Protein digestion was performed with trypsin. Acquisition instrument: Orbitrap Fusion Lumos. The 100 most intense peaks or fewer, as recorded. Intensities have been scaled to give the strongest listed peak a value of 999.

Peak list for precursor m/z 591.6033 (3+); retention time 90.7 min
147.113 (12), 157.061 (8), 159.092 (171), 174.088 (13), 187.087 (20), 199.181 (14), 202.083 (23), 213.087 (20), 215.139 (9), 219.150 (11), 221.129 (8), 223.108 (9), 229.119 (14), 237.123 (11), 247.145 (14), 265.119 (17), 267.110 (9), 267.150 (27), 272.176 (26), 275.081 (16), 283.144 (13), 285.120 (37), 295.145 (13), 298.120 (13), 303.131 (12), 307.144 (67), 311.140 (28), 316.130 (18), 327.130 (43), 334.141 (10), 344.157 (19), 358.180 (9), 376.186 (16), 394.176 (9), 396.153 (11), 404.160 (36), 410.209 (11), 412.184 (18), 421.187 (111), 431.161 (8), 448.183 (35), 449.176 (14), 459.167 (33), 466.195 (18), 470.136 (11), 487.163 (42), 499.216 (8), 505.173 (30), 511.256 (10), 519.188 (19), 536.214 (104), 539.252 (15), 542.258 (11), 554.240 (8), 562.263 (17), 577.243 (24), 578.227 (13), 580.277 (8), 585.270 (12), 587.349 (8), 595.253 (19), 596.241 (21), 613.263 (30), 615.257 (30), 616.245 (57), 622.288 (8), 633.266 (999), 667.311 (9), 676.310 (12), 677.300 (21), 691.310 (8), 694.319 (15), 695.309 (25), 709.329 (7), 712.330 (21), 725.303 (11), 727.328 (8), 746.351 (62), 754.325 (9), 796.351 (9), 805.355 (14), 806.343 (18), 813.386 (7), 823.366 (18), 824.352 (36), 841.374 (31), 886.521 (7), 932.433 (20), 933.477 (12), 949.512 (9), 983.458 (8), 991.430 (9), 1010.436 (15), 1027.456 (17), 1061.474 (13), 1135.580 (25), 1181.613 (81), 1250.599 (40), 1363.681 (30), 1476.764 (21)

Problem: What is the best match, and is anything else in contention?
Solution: NSTYFVEWIPDNC[+57.0215]K - confident

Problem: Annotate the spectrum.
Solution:
147.113	y(1)
159.092	W immonium
174.088	a(2)
202.083	b(2)
213.087	PD internal
219.150	FV-CO internal
229.119	VE internal
237.123	TY-CO internal
247.145	FV internal
265.119	TY internal
275.081	NC[+57.0215] internal
283.144	YF-CO internal
285.120	b(3)-H2O
298.120	EW-H2O internal
303.131	b(3)
307.144	y(2)
311.140	YF internal
316.130	EW internal
327.130	PDN internal
376.186	FVE internal
394.176	TYF-H2O internal
404.160	y(3)-NH3
410.209	YFV internal
412.184	TYF internal
421.187	y(3)
448.183	b(4)-H2O
466.195	b(4)
487.163	PDNC[+57.0215] internal
499.216	STYF internal
511.256	TYFV internal
519.188	y(4)-NH3
536.214	y(4)
539.252	YFVE internal
562.263	FVEW internal
585.270	a(5)
595.253	b(5)-H2O
596.241	b(5)-NH3
613.263	b(5)
615.257	y(5)-H2O
616.245	y(5)-NH3
633.266	y(5)
694.319	b(6)-H2O
695.309	b(6)-NH3
712.330	b(6)
727.328	y(11)-NH3++
746.351	y(6)
823.366	b(7)-H2O
824.352	b(7)-NH3
841.374	b(7)
932.433	y(7)
1010.436	b(8)-NH3
1027.456	b(8)
1061.474	y(8)

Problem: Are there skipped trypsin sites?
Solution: Count: 0.